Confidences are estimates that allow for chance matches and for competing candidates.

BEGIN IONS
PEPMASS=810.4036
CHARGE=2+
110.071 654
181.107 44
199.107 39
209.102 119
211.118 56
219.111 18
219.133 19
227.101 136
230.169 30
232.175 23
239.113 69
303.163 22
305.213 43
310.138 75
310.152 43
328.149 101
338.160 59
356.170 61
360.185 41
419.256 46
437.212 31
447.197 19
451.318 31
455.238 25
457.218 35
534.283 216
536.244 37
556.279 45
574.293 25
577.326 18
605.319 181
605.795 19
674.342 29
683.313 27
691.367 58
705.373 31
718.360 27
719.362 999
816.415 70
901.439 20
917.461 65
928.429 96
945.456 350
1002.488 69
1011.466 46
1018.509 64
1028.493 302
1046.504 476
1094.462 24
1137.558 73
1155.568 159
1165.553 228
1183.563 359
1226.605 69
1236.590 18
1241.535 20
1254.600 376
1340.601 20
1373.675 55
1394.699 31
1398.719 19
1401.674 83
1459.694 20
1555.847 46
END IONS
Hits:
1. [+304.2071]-NDANPETHAFVT: 0.99
Modifications: a TMTpro tag on the N-terminus
Calculated mass: 1618.7912 Da
Matched intensity: 88%
Cleavages seen: 10 of 11
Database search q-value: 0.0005
Source protein: Aconitate hydratase, mitochondrial (Aco2, Q99KI0)
Observed mass: 1618.793 Da
Order not shown by the fragments: V11-T12
Annotation: 719.362 is b4; 110.071 is imm H; 1046.504 is b7; 1254.600 is b9; 1183.563 is b8; 945.456 is b6; 1028.493 is b7-H2O; 1165.553 is b8-H2O; 534.283 is b2; 605.319 is b3; 1155.568 is a8; 227.101 is PE internal; 209.102 is HA internal; 328.149 is PET internal; 928.429 is b6-NH3; 1401.674 is b10; 310.138 is PET-H2O internal; 816.415 is b5; 1226.605 is a9; 239.113 is TH internal; 917.461 is a6; 1018.509 is a7; 356.170 is HAF internal; 691.367 is a4; 211.118 is TH-CO internal; 1373.675 is a10; 419.256 is b1; 181.107 is HA-CO internal; 305.213 is cleaved tag; 310.152 is THA internal; 199.107 is PE-CO internal; 536.244 is PETHA internal; 457.218 is THAF internal; 683.313 is PETHAF internal; 455.238 is HAFV internal; 574.293 is y5; 901.439 is y8; 219.133 is y2; 1236.590 is b9-H2O; 577.326 is a3; 219.111 is AF internal

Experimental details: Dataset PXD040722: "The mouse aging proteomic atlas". Organism: Mus musculus. Sample details: strain: C57BL/6J; genotype: wild type; mixed in run: ages 6, 15, 24 and 30 months. Protease for the digest: trypsin. Data were collected on Orbitrap Fusion Lumos.